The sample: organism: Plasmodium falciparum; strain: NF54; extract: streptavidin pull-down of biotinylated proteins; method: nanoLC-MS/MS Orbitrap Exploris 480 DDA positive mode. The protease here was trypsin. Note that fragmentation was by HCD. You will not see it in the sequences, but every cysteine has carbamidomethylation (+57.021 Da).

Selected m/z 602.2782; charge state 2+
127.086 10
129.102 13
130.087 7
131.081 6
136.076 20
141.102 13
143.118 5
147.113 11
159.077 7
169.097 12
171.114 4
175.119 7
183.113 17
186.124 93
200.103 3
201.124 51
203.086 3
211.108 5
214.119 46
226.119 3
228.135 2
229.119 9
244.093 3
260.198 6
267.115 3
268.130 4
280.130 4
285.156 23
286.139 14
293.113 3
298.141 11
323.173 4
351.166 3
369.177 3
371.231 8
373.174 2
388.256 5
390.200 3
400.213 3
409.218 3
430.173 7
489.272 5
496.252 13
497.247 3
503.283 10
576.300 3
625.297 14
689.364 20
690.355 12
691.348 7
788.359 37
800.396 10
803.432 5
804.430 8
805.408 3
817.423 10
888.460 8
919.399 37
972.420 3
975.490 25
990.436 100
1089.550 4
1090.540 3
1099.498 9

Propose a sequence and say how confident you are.
NVAMYESFSR
Confidence in the match: very strong

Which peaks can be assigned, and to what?
immonium Y 136.076; int(VA-CO) 143.118; int(VA) 171.114; y1 175.119; a2 186.124; int(AM) 203.086; b2 214.119; b3-NH3 268.130; b3 285.156; int(YE) 293.113; y3 409.218; y4 496.252; y5 625.297; y6 788.359; y7 919.399; y8-H2O 972.420; y8 990.436
Probably co-isolated: EVSAQWDQLK [z=2] - y1 147.113; b2 229.119; y2 260.198; y3 388.256; y4 503.283; y5 689.364; y6 817.423; y7 888.460; y8 975.490